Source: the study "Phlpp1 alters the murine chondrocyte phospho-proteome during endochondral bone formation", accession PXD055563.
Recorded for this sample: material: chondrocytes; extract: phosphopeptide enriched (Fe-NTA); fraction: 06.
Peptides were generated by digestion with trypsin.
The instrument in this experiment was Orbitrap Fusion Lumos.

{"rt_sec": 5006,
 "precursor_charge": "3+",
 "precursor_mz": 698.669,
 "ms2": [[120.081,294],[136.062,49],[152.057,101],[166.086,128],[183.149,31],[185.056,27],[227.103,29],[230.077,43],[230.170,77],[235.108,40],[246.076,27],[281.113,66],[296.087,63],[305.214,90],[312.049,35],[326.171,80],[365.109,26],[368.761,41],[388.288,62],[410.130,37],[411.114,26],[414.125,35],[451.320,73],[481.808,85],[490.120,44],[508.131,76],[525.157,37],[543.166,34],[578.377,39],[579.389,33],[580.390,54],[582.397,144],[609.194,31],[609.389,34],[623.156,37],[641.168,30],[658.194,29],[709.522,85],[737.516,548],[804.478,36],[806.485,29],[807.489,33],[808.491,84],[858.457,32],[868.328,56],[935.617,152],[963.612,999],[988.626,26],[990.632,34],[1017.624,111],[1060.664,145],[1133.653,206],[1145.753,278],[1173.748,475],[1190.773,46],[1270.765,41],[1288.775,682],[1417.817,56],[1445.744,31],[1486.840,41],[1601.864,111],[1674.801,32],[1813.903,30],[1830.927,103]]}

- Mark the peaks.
  y_1 166.086, y_2 281.113, b_1 737.516, b_3 963.612, b_4 1060.664, b_5 1173.748, b_6 1288.775, b_7 1417.817, b_5-H2O++ 578.377, b_6-H2O 1270.765, b_8-H3PO4 1486.840, b_9-H3PO4 1601.864, b_10-H3PO4++ 858.457, b_11-H3PO4 1830.927, a_1 709.522, a_3 935.617, a_5 1145.753, int. PE 227.103, int. DN 230.077, int. PLD 326.171, int. LDES(ph) 525.157, imm F 120.081, cleaved tag 305.214

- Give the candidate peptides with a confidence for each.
  (tmtpro)-K(tmtpro)PEPLDES(ph)DNDF
Probability correct: 99%

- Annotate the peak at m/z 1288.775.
  It is b_6 at m/z 1288.775: the first 6 residues (KPEPLD), charge 1+.

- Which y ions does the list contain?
  y1 and y2.

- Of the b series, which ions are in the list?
  b1, b3, b4, b5, b6 and b7.